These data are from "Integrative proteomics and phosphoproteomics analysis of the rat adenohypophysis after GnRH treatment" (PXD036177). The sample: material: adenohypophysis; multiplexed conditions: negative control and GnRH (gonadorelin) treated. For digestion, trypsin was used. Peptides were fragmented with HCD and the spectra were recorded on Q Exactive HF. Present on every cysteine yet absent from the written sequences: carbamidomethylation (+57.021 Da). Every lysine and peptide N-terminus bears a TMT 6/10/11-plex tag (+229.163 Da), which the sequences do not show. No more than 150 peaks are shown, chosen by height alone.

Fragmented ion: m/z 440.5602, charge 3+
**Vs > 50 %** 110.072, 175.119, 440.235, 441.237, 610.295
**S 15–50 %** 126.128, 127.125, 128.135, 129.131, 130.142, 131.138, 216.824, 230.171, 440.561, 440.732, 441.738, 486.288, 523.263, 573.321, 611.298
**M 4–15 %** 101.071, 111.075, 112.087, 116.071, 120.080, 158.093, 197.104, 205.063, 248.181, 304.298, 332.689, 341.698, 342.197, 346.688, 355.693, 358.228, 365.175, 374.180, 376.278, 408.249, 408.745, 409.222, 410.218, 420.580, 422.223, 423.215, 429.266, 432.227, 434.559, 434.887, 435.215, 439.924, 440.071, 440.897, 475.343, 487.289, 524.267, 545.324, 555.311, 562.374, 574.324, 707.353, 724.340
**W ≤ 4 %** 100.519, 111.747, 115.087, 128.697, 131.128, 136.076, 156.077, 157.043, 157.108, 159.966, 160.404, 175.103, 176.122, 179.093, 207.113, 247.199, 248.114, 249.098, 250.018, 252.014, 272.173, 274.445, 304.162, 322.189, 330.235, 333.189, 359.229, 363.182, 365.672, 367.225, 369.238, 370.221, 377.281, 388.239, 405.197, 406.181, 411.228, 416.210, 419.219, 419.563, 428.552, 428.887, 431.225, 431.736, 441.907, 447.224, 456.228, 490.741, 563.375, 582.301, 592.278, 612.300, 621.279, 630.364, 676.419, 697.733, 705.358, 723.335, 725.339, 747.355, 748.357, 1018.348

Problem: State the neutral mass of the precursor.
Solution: 1318.659 Da, found by subtracting 1.00728 from the m/z and multiplying the difference by 3.

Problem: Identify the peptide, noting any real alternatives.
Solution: QAGSHSNSFR [99%]

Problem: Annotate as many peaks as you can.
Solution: y1 (175.119) | y2 (322.189) | y3 (409.222) | y4 (523.263) | y5 (610.295) | y6 (747.355) | y6^2 (374.180) | b1 (358.228) | b2 (429.266) | b3 (486.288) | b4 (573.321) | b5^2 (355.693) | b7^2 (456.228) | y1-H2O (157.108) | y1-NH3 (158.093) | y6-H2O^2 (365.175) | y6-NH3^2 (365.672) | b4-H2O (555.311) | b5-H2O^2 (346.688) | b7-H2O^2 (447.224) | b8-H2O^2 (490.741) | a1 (330.235) | a4 (545.324) | parent-H2O^3 (434.559) | parent-NH3^3 (434.887) | parent^3 (440.561) | immonium Q (101.071) | immonium H (110.072) | immonium R-NH3 (112.087) | immonium F (120.080) | tag ion (230.171) | tag reporter (126.128) | tag reporter (127.125) | tag reporter (128.135) | tag reporter (129.131) | tag reporter (130.142) | tag reporter (131.138) | immonium H M+1 (111.075) | y1 M+1 (176.122) | b1 M+1 (359.229) | parent^3 M+1 (440.897) | b3 M+1 (487.289) | y4 M+1 (524.267) | b4 M+1 (574.324) | y5 M+1 (611.298) | y5 M+2 (612.300) | y6 M+1 (748.357)

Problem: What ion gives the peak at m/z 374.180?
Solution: The peak at m/z 374.180 is the ion y6^2, which here means the last 6 residues (HSNSFR), charge 2+.

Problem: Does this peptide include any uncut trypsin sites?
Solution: No missed sites.

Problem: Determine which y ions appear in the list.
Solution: y1, y2, y3, y4, y5 and y6.

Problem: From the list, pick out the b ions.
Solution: b1, b2, b3, b4, b5 and b7.